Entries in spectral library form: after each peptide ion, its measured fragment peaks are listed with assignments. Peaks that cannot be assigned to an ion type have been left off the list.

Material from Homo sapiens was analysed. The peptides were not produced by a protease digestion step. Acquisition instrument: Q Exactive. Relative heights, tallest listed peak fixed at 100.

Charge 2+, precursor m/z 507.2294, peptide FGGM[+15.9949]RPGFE
120.081|100 "immonium F"
802.386|46 "y8-CH4SO"
745.364|15 "y7-CH4SO"
102.056|9 "immonium E"
177.102|8 "a2"
205.097|7 "b2"
148.061|7 "y1"
84.045|7 "immonium E-H2O"
809.362|6 "y7"
449.204|6 "y4"
295.131|4 "y2"
605.302|4 "y5"
155.082|3 "int(PG)"
130.050|3 "y1-H2O"
655.332|3 "b7-CH4SO"
719.330|2 "b7"
688.341|2 "y6-CH4SO"
Estimated confidence: high

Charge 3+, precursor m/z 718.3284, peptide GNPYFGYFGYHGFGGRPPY
850.423|100 "y8"
987.482|92 "y9"
1721.797|54 "y15"
1207.566|53 "y11"
1574.728|50 "y14"
1354.638|48 "y12"
376.187|27 "y3"
793.401|24 "y7"
646.332|24 "y6"
1884.851|23 "y16"
261.124|21 "y2-H2O"
1517.695|14 "y13"
368.161|14 "int(YFG)"
1150.550|13 "y10"
279.134|8 "y2"
172.072|8 "b2"
252.098|7 "b3-NH3"
Estimated confidence: high

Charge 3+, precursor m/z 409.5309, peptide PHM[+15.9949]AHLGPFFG
120.081|100 "immonium F"
760.355|29 "b7"
590.250|16 "b5"
696.357|11 "b7-CH4SO"
562.254|9 "a5"
235.119|7 "b2"
223.108|6 "y2"
86.097|6 "immonium L/I"
675.339|5 "a6"
857.401|5 "b8"
703.335|4 "b6"
110.072|4 "immonium H"
526.250|3 "b5-CH4SO"
732.361|3 "a7"
639.336|2 "b6-CH4SO"
793.410|2 "b8-CH4SO"
207.124|2 "a2"
493.199|2 "int(HM[+15.9949]AH)"
829.412|2 "a8"
Estimated confidence: high